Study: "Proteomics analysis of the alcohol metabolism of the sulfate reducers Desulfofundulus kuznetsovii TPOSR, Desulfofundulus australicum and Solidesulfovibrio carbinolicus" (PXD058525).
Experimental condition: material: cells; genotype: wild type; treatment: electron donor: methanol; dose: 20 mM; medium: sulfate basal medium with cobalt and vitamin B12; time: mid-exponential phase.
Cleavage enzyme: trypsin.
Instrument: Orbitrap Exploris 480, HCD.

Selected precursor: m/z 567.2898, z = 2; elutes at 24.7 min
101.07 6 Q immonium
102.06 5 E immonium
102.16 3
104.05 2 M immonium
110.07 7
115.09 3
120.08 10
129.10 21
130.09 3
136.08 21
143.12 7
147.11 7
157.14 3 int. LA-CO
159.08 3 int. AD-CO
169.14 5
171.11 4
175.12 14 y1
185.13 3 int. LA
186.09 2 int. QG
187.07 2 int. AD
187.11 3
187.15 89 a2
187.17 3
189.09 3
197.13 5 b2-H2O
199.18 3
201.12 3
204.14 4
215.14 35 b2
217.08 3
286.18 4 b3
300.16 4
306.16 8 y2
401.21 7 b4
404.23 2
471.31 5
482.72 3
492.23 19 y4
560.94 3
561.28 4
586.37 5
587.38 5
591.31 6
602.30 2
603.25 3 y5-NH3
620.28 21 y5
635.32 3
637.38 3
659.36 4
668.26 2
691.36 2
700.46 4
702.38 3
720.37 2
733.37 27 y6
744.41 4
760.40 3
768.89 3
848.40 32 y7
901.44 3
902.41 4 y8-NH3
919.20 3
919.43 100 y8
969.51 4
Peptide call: TLADLQGEMR
Reliability: high, 99%
Matched intensity: 67% | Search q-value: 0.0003 | Protein match: Trigger factor (tig, A0A4P6HLQ3)